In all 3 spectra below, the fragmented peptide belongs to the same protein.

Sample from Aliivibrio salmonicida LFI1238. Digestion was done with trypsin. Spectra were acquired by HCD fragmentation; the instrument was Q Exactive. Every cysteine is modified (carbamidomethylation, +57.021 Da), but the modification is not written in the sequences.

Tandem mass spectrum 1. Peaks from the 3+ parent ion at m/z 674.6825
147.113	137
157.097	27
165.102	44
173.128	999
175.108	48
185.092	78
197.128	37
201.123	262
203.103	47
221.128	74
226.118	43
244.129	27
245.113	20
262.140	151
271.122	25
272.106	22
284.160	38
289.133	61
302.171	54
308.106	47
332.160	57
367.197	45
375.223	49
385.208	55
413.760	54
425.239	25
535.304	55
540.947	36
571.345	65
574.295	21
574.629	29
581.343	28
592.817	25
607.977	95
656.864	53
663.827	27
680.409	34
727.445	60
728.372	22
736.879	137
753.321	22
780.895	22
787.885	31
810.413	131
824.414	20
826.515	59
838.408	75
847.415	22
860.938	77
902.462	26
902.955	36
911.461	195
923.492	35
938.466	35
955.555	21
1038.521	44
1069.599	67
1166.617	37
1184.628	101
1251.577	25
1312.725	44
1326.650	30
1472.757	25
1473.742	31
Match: SITTFCKDNEVRPVIDK (prob. 0.99)
Peaks accounted for: 173.128 -> a2 | 201.123 -> b2 | 911.461 -> y15++ | 262.140 -> y2 | 736.879 -> y12++ | 147.113 -> y1 | 810.413 -> y13++ | 1184.628 -> y10 | 607.977 -> y15+++ | 185.092 -> internal TT-H2O | 860.938 -> y14++ | 838.408 -> b7 | 1069.599 -> y9 | 571.345 -> y5 | 289.133 -> internal CK | 727.445 -> y6 | 826.515 -> y7 | 535.304 -> y9++ | 385.208 -> b4-H2O | 302.171 -> b3 | 413.760 -> y7++ | 656.864 -> y11++ | 375.223 -> y3 | 175.108 -> internal TT-CO | 203.103 -> internal TT | 308.106 -> internal FC | 1312.725 -> y11 | 284.160 -> b3-H2O | 1166.617 -> y10-H2O | 197.128 -> internal PV | 902.955 -> y15-NH3++ | 938.466 -> b16++ | 574.629 -> y14+++ 13C | 244.129 -> y2-H2O | 902.462 -> y15-H2O++ | 425.239 -> internal PVID | 1472.757 -> y12 | 592.817 -> y10++ | 728.372 -> y12-NH3++ | 574.295 -> y14+++ | 955.555 -> y8 | 824.414 -> b14++ | 245.113 -> y2-NH3

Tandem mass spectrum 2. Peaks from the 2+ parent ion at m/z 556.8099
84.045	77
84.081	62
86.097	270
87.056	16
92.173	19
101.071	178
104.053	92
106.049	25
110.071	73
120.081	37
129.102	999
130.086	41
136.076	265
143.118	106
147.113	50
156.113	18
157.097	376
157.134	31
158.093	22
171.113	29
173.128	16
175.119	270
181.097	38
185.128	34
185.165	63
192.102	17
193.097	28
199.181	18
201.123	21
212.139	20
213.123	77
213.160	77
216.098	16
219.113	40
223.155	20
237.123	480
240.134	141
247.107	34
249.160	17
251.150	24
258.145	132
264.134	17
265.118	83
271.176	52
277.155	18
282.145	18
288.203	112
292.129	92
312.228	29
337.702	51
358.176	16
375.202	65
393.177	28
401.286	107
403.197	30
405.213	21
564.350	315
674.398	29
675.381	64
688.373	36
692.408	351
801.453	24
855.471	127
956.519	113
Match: GVTYQYIIR (prob. 0.99)
Peaks accounted for: 129.102 -> a2 | 237.123 -> internal TY-CO | 157.097 -> b2 | 692.408 -> y5 | 564.350 -> y4 | 86.097 -> Imm-L/I | 175.119 -> y1 | 136.076 -> Imm-Y | 101.071 -> Imm-Q | 240.134 -> b3-H2O | 258.145 -> b3 | 855.471 -> y6 | 956.519 -> y7 | 288.203 -> y2 | 401.286 -> y3 | 292.129 -> internal YQ | 265.118 -> internal TY | 84.045 -> Imm-Q-NH3 | 675.381 -> y5-NH3 | 271.176 -> y2-NH3 | 247.107 -> internal TY-H2O | 403.197 -> b4-H2O | 393.177 -> internal TYQ | 158.093 -> y1-NH3 | 405.213 -> internal QYI | 201.123 -> internal VT | 277.155 -> internal YI | 249.160 -> internal YI-CO | 264.134 -> internal YQ-CO | 173.128 -> internal VT-CO

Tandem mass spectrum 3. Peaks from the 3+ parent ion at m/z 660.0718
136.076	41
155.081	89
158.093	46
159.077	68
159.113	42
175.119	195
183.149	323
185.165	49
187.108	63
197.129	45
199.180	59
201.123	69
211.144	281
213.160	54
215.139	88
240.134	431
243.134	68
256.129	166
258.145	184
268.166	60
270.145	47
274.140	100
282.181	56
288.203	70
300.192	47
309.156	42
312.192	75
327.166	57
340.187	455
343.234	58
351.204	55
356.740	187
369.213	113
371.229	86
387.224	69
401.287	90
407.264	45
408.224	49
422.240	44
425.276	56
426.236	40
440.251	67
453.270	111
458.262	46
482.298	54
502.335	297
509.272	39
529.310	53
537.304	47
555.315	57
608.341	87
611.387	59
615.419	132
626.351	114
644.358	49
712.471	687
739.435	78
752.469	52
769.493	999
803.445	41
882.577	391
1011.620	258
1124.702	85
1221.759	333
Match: ASVLSSVLPLEIGPLTLLR (prob. 0.99)
Peaks accounted for: 769.493 -> y7 | 712.471 -> y6 | 340.187 -> internal PLE | 240.134 -> b3-H2O | 882.577 -> y8 | 1221.759 -> y11 | 183.149 -> internal LP-CO | 502.335 -> y4 | 211.144 -> internal LP | 1011.620 -> y9 | 175.119 -> y1 | 356.740 -> y6++ | 258.145 -> b3 | 256.129 -> internal SSV-H2O | 615.419 -> y5 | 626.351 -> b7-H2O | 369.213 -> internal GPLT | 453.270 -> internal LPLE | 274.140 -> internal SSV | 401.287 -> y3 | 155.081 -> internal GP | 215.139 -> internal LT | 371.229 -> b4 | 1124.702 -> y10 | 739.435 -> b8-H2O | 312.192 -> internal PLT | 288.203 -> y2 | 201.123 -> internal LS | 387.224 -> internal SVLS | 243.134 -> internal LE | 159.077 -> b2 | 440.251 -> b5-H2O | 187.108 -> internal SV | 268.166 -> internal IGP | 611.387 -> y11++ | 343.234 -> a4 | 282.181 -> internal SVL-H2O | 425.276 -> internal PLTL | 213.160 -> internal VL | 752.469 -> y7-NH3 | 644.358 -> b7 | 185.165 -> internal VL-CO | 300.192 -> internal SVL | 158.093 -> y1-NH3 | 458.262 -> b5 | 197.129 -> internal LT-H2O | 159.113 -> internal SV-CO

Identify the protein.
Type IV secretion system putative lipoprotein virB7 (VSAL_I1144, B6EJ98).

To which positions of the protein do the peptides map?
ASVLSSVLPLEIGPLTLLR (34-52), SITTFCKDNEVRPVIDK (81-97), GVTYQYIIR (98-106).

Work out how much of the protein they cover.
That is 45 of 132 residues, so 34%.